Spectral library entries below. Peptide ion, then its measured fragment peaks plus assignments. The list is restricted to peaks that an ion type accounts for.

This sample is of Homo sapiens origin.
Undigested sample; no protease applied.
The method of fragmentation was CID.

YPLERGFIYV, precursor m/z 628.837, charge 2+
281.149	28 (y2)
488.766	26 (b8(2+))
538.300	3 (y9-H2O(2+))
547.305	19 (y9(2+))
570.297	33 (b9(2+))
659.350	5 (b5)
754.422	4 (y6)
863.440	16 (b7)
883.468	6 (y7)
976.523	100 (b8)
996.550	14 (y8)
1093.605	3 (y9)
1139.585	7 (b9)
Match confidence: 0.99

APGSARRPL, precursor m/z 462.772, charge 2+
169.097	12 (b2)
208.108	14 (b3-H2O)
229.154	32 (y2)
339.692	18 (b7-H2O(2+))
340.185	12 (b7-NH3(2+))
341.210	16 (y6-H2O(2+))
348.698	100 (b7(2+))
350.216	48 (y6(2+))
378.727	30 (y7(2+))
385.256	21 (y3)
388.710	22 (b8-NH3(2+))
397.224	75 (b8(2+))
418.739	97 (y8-NH3(2+))
427.253	28 (y8(2+))
540.289	12 (b6)
595.368	13 (y5-NH3)
679.361	18 (b7-NH3)
682.396	15 (y6-NH3)
739.423	47 (y7-NH3)
Match confidence: 0.99

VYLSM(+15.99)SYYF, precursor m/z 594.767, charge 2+
263.138	4 (b2)
329.149	36 (y2)
376.223	6 (b3)
414.165	8 (internal-SYY)
492.211	4 (y3)
562.764	5 (precursor-CH4SO(2+))
579.245	5 (y4)
610.289	20 (b5)
697.321	5 (b6)
813.312	12 (y6)
842.373	6 (b7-H2O)
860.385	42 (b7)
1005.436	11 (b8-H2O)
1023.447	100 (b8)
Match confidence: 0.99

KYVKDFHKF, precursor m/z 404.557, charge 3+
120.081	10 (immonium F)
166.086	8 (y1)
275.138	4 (b2-NH3)
289.657	56 (y4(2+))
294.180	5 (y2)
309.167	8 (b5-NH3(2+))
317.681	4 (b5(2+))
347.170	11 (y5(2+))
374.207	3 (b3-NH3)
411.218	4 (y6(2+))
413.229	4 (y3-H2O)
431.238	10 (y3)
451.233	3 (b7-NH3(2+))
451.733	3 (b7-NH3(2+) iso1)
459.745	13 (b7(2+))
460.751	19 (y7(2+))
506.259	18 (internal-YVKD)
515.279	21 (b8-NH3(2+))
523.793	17 (b8(2+))
542.284	100 (y8(2+))
578.306	6 (y4)
617.328	8 (b5-NH3)
634.352	2 (b5)
821.427	3 (y6)
Match confidence: 0.99